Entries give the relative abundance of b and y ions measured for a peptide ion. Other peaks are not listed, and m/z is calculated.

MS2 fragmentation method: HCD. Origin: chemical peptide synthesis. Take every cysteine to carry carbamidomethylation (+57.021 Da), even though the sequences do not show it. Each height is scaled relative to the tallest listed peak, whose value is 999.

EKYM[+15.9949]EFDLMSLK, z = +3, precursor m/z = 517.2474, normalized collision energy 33
{147.113, 427} "y1"
{260.197, 241} "y2"
{347.229, 583} "y3"
{478.269, 684} "y4"
{591.353, 463} "y5"
{697.286, 93} "b5"
{706.380, 999} "y6"
{853.449, 127} "y7"
{959.382, 35} "b7"
{982.491, 41} "y8"

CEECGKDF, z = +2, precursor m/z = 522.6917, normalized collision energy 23
{166.086, 362} "y1"
{281.113, 514} "y2"
{290.081, 852} "b2"
{313.634, 20} "y5²⁺"
{378.155, 36} "y6²⁺"
{382.639, 36} "b6²⁺"
{409.208, 103} "y3"
{419.123, 392} "b3"
{440.152, 889} "b7²⁺"
{466.230, 487} "y4"
{579.154, 164} "b4"
{626.260, 570} "y5"
{636.175, 88} "b5"
{755.303, 999} "y6"
{764.270, 226} "b6"
{879.297, 406} "b7"
{884.345, 204} "y7"

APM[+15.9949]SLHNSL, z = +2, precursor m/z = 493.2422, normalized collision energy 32
{110.071, 290} "H immonium"
{132.102, 215} "y1"
{169.097, 131} "b2"
{219.134, 142} "y2"
{327.157, 56} "b6²⁺"
{384.179, 191} "b7²⁺"
{427.695, 89} "b8²⁺"
{457.724, 999} "y8²⁺"
{470.236, 246} "y4"
{583.320, 152} "y5"
{653.308, 164} "b6"
{670.352, 209} "y6"
{817.387, 278} "y7"

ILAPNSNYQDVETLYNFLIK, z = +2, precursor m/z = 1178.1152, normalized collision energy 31
{147.113, 304} "y1"
{227.175, 999} "b2"
{260.197, 490} "y2"
{298.213, 206} "b3"
{373.281, 418} "y3"
{395.265, 10} "b4"
{509.308, 30} "b5"
{520.349, 443} "y4"
{596.340, 38} "b6"
{634.392, 595} "y5"
{710.383, 41} "b7"
{797.456, 696} "y6"
{910.540, 344} "y7"
{1001.505, 36} "b9"
{1011.587, 548} "y8"
{1029.513, 664} "y17²⁺"
{1065.031, 195} "y18²⁺"
{1116.532, 45} "b10"
{1140.630, 746} "y9"
{1215.600, 36} "b11"
{1239.698, 407} "y10"
{1354.725, 548} "y11"
{1482.784, 442} "y12"
{1645.847, 275} "y13"
{1759.890, 101} "y14"
{1846.922, 109} "y15"
{1960.965, 44} "y16"

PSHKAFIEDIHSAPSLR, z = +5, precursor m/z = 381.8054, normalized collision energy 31
{144.605, 34} "y2²⁺"
{175.119, 831} "y1"
{185.092, 99} "b2"
{225.627, 91} "b4²⁺"
{236.648, 100} "y4²⁺"
{261.150, 50} "b7³⁺"
{288.203, 999} "y2"
{322.151, 56} "b3"
{334.679, 155} "b6²⁺"
{375.235, 983} "y3"
{384.212, 62} "y7²⁺"
{391.221, 272} "b7²⁺"
{425.888, 409} "b11³⁺"
{450.246, 85} "b4"
{454.898, 270} "b12³⁺"
{455.743, 40} "b8²⁺"
{472.288, 85} "y4"
{513.256, 538} "b9²⁺"
{521.283, 109} "b5"
{543.325, 56} "y5"
{569.798, 348} "b10²⁺"
{630.357, 95} "y6"
{638.328, 42} "b11²⁺"
{668.352, 116} "b6"
{910.478, 29} "b8"
{1025.505, 79} "b9"
{1138.589, 48} "b10"

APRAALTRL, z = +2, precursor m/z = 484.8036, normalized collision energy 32
{132.102, 244} "y1"
{169.097, 119} "b2"
{288.203, 36} "y2"
{325.198, 271} "b3"
{341.206, 38} "b7²⁺"
{389.251, 138} "y3"
{396.235, 82} "b4"
{400.759, 212} "y7²⁺"
{419.256, 912} "b8²⁺"
{449.285, 190} "y8²⁺"
{467.272, 306} "b5"
{502.335, 144} "y4"
{573.372, 356} "y5"
{580.357, 618} "b6"
{644.409, 999} "y6"
{681.404, 468} "b7"

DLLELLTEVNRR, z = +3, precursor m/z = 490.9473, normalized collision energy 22
{175.119, 1} "y1"
{229.118, 176} "b2"
{272.669, 2} "y4²⁺"
{337.191, 4} "y5²⁺"
{342.202, 35} "b3"
{387.714, 19} "y6²⁺"
{444.257, 54} "y7²⁺"
{445.263, 4} "y3"
{471.245, 15} "b4"
{500.799, 155} "y8²⁺"
{544.331, 1} "y4"
{565.320, 478} "y9²⁺"
{584.329, 5} "b5"
{621.862, 999} "y10²⁺"
{678.404, 4} "y11²⁺"
{697.413, 1} "b6"

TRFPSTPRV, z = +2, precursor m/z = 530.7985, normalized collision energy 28
{118.086, 90} "y1"
{258.156, 438} "b2"
{328.690, 111} "y6²⁺"
{371.240, 163} "y3"
{402.224, 134} "y7²⁺"
{405.224, 127} "b3"
{472.259, 673} "b8²⁺"
{480.275, 87} "y8²⁺"
{559.320, 74} "y5"
{589.309, 85} "b5"
{656.373, 806} "y6"
{690.357, 499} "b6"
{803.441, 999} "y7"

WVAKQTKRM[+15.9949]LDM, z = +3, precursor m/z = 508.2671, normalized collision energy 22
{150.058, 77} "y1"
{265.085, 23} "y2"
{286.155, 135} "b2"
{357.192, 11} "b3"
{583.805, 48} "y9²⁺"
{619.323, 999} "y10²⁺"
{629.858, 23} "b10²⁺"
{668.857, 299} "y11²⁺"
{681.306, 12} "y5"
{687.372, 122} "b11²⁺"

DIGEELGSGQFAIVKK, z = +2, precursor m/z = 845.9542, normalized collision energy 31
{147.113, 211} "y1"
{229.118, 318} "b2"
{275.208, 290} "y2"
{286.140, 278} "b3"
{374.276, 295} "y3"
{415.182, 193} "b4"
{487.360, 158} "y4"
{544.225, 333} "b5"
{558.397, 108} "y5"
{574.345, 109} "y11²⁺"
{638.867, 113} "y12²⁺"
{657.309, 136} "b6"
{703.388, 105} "y13²⁺"
{705.466, 88} "y6"
{714.330, 86} "b7"
{731.899, 466} "y14²⁺"
{788.441, 95} "y15²⁺"
{801.362, 43} "b8"
{890.546, 191} "y8"
{977.578, 270} "y9"
{1034.599, 999} "y10"
{1147.683, 520} "y11"
{1204.548, 47} "b12"
{1276.726, 294} "y12"
{1462.790, 161} "y14"

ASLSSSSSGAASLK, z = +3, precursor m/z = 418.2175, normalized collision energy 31
{147.113, 500} "y1"
{159.076, 999} "b2"
{260.197, 201} "y2"
{347.229, 271} "y3"
{489.303, 183} "y5"
{546.325, 348} "y6"
{620.289, 215} "b7"
{633.357, 167} "y7"
{720.389, 180} "y8"
{807.421, 302} "y9"
{894.453, 136} "y10"
{981.485, 171} "y11"

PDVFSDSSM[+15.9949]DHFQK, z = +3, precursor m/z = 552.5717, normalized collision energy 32
{147.113, 614} "y1"
{275.171, 188} "y2"
{280.153, 117} "y4²⁺"
{312.155, 999} "b3"
{411.184, 80} "y6²⁺"
{422.240, 349} "y3"
{454.700, 87} "y7²⁺"
{459.224, 184} "b4"
{498.216, 340} "y8²⁺"
{546.256, 103} "b5"
{555.730, 115} "y9²⁺"
{559.299, 373} "y4"
{599.246, 559} "y10²⁺"
{617.738, 88} "b11²⁺"
{661.283, 179} "b6"
{672.780, 798} "y11²⁺"
{674.326, 264} "y5"
{722.314, 267} "y12²⁺"
{748.315, 115} "b7"
{779.828, 238} "y13²⁺"
{821.361, 170} "y6"
{908.393, 106} "y7"
{995.425, 269} "y8"
{1110.452, 199} "y9"
{1197.484, 326} "y10"
{1344.552, 93} "y11"

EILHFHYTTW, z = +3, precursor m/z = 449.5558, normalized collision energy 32
{205.097, 999} "y1"
{243.134, 217} "b2"
{306.145, 150} "y2"
{389.206, 184} "b6²⁺"
{470.737, 150} "b7²⁺"
{493.277, 172} "b4"
{640.345, 209} "b5"
{777.404, 462} "b6"

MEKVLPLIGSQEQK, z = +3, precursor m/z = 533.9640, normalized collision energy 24
{147.113, 19} "y1"
{261.090, 13} "b2"
{275.171, 19} "y2"
{338.667, 44} "y6²⁺"
{349.699, 159} "b6²⁺"
{395.209, 167} "y7²⁺"
{404.214, 36} "y3"
{406.241, 176} "b7²⁺"
{462.783, 60} "b8²⁺"
{488.254, 12} "b4"
{491.294, 13} "b9²⁺"
{500.277, 100} "y9²⁺"
{532.273, 55} "y4"
{601.338, 95} "b5"
{619.305, 145} "y5"
{670.401, 44} "y12²⁺"
{676.326, 999} "y6"
{698.391, 52} "b6"
{734.922, 18} "y13²⁺"
{789.410, 341} "y7"
{811.475, 655} "b7"
{902.494, 30} "y8"
{924.559, 45} "b8"